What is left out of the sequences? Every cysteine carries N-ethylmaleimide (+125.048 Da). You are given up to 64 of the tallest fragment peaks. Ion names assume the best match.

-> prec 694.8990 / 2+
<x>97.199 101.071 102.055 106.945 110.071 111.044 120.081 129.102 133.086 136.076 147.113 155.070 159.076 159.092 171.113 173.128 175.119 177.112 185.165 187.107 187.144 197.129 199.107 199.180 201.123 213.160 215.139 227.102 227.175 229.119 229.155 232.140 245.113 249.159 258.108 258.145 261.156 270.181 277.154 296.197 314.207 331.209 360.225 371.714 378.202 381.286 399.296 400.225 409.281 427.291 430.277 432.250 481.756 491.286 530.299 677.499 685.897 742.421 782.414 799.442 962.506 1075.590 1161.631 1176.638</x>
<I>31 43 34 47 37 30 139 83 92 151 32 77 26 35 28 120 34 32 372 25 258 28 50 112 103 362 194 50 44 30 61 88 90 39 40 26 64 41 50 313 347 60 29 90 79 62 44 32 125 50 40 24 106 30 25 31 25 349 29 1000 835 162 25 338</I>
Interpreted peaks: 799.442 = y8, 962.506 = y9, 185.165 = a2, 213.160 = b2, 742.421 = y7, 314.207 = b3, 1176.638 = y11, 296.197 = b3-18, 187.144 = internal TL-28, 215.139 = internal TL, 1075.590 = y10, 136.076 = imm(Y), 409.281 = b4-18, 173.128 = internal VT-28, 481.756 = y9^2+, 201.123 = internal VT, 371.714 = y7^2+, 232.140 = y2, 378.202 = internal TLY, 331.209 = y3, 277.154 = internal LY, 427.291 = b4, 399.296 = a4, 430.277 = y4, 249.159 = internal LY-28, 175.119 = y1, 400.225 = y8^2+, 782.414 = y8-17, 197.129 = internal TL-18, 685.897 = parent-18^2+
First choice: LVTLYGPNTVVGR
Confidence: 0.99
Chemical formula: C63H105N17O18
Mass error: +0.8 ppm
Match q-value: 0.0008
Protein match: Superoxide dismutase [Cu-Zn] (sod-1, P34697)
Position in protein: 125-137
Protein's organism: Caenorhabditis elegans
Measured neutral mass: 1387.783 Da
Order not fixed by the main ion series: L1-V2, P7-T9

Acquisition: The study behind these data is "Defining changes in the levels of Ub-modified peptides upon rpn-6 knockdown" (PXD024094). This one is from Caenorhabditis elegans. Sample details: material: whole worms; genotype: wild type; time: day 5 of adulthood; extract: diGly (K-ε-GG) peptide enrichment; treatment: rpn-6 RNAi. Peptides were produced with trypsin as the protease. Acquisition: HCD on Q Exactive HF.